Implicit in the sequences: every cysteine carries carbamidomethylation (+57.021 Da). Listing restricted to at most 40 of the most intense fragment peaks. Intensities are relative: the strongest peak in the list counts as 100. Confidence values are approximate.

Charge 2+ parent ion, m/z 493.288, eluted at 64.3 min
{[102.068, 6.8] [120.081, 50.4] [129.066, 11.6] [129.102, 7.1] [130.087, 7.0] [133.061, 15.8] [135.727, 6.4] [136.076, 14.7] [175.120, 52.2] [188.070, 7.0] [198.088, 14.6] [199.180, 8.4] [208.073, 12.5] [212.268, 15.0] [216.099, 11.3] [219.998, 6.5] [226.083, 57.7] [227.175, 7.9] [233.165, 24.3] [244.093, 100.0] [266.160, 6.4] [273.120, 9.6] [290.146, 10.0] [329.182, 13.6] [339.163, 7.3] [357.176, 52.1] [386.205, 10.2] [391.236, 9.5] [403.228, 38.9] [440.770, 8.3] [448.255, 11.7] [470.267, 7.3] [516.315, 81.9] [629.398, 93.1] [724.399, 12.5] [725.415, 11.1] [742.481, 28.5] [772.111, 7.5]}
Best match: [Formyl]-SQLLILDR
Match probability: 90%
Also possible: none
Modifications: formylation on the N-terminus
Chemical formula: C43H76N12O14
Theoretical neutral mass: 984.5604 Da
Bonds covered: 6 of 7
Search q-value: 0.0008
Observed mass: 984.561 Da
Residues the ladder does not order: S1-Q2
Explained peaks:
{[102.068, 6.8] [?] [120.081, 50.4] [?] [129.066, 11.6] [?] [129.102, 7.1] [?] [130.087, 7.0] [?] [133.061, 15.8] [?] [135.727, 6.4] [?] [136.076, 14.7] [?] [175.120, 52.2] [y1] [188.070, 7.0] [?] [198.088, 14.6] [?] [199.180, 8.4] [internal LL-CO] [208.073, 12.5] [?] [212.268, 15.0] [?] [216.099, 11.3] [a2] [219.998, 6.5] [?] [226.083, 57.7] [b2-H2O] [227.175, 7.9] [internal LL] [233.165, 24.3] [?] [244.093, 100.0] [b2] [266.160, 6.4] [?] [273.120, 9.6] [y2-NH3] [290.146, 10.0] [y2] [329.182, 13.6] [a3] [339.163, 7.3] [b3-H2O] [357.176, 52.1] [b3] [386.205, 10.2] [y3-NH3] [391.236, 9.5] [?] [403.228, 38.9] [y3] [440.770, 8.3] [?] [448.255, 11.7] [?] [470.267, 7.3] [b4] [516.315, 81.9] [y4] [629.398, 93.1] [y5] [724.399, 12.5] [?] [725.415, 11.1] [?] [742.481, 28.5] [y6] [772.111, 7.5] [?]}

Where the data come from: The study's record names Mus musculus and Rattus norvegicus. Conditions of this sample: genotype: T178B knockdown (shRNA); treatment: affinity purification with anti-PTPRS; method: Q Exactive HF-X, HCD top25. Proteins were cut into peptides with trypsin.